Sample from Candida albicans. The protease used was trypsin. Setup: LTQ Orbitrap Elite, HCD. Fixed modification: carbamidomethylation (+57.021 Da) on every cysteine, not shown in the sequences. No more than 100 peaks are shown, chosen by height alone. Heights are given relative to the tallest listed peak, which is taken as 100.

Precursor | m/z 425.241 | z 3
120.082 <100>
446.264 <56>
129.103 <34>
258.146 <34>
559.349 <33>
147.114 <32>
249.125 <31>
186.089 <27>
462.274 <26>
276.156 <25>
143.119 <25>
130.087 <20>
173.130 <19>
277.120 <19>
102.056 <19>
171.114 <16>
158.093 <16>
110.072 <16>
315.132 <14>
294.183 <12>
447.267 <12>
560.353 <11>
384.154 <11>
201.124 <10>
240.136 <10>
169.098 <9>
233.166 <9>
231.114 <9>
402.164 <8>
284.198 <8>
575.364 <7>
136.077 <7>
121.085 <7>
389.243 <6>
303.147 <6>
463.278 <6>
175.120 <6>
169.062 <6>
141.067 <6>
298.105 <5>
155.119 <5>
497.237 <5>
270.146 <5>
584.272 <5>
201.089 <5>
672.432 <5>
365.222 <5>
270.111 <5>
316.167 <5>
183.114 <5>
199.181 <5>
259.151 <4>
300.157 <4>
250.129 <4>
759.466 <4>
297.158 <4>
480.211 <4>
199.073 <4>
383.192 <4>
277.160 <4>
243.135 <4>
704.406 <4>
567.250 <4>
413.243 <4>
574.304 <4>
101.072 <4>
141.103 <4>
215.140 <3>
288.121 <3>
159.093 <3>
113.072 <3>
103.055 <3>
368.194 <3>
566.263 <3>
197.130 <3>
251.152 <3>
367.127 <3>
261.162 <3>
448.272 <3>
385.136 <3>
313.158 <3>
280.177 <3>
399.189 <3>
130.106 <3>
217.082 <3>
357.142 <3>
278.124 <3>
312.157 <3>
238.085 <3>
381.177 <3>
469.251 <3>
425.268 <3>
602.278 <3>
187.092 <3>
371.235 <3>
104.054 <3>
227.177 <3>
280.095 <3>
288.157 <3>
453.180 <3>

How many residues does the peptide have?
A total of 12 residues.

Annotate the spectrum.
147.114 [y1 +K], 276.156 [y2 +E], 389.243 [y3 +I], 446.264 [y4 +G], 559.349 [y5 +L], 280.177 [y5 2+], 672.432 [y6 +I], 759.466 [y7 +S], 186.089 [b2 +NA], 315.132 [b3 +E], 402.164 [b4 +S], 602.278 [b6 +LS], 129.103 [y1-H2O], 130.087 [y1-NH3], 258.146 [y2-H2O], 371.235 [y3-H2O], 169.062 [b2-NH3], 298.105 [b3-NH3], 384.154 [b4-H2O], 385.136 [b4-NH3], 497.237 [b5-H2O], 584.272 [b6-H2O], 158.093 [a2], 270.111 [AES-H2O internal], 270.146 [SLS-H2O internal], 284.198 [ILG internal], 288.121 [AES internal], 288.157 [SLS internal], 300.157 [GIE internal], 413.243 [LGIE internal], 102.056 [E immonium], 130.106 [y1-H2O isotope], 187.092 [b2 isotope], 259.151 [y2-H2O isotope], 277.160 [y2 isotope], 447.267 [y4 isotope], 448.272 [y4 2nd isotope], 560.353 [y5 isotope]

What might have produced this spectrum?
- NAESLSILGIEK [almost certain]

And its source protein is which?
dihydrolipoyllysine-residue succinyltransferase (KGD2, A0A1D8PTH3), residues 322 to 333.

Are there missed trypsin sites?
None present.

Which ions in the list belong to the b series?
b2, b3, b4 and b6.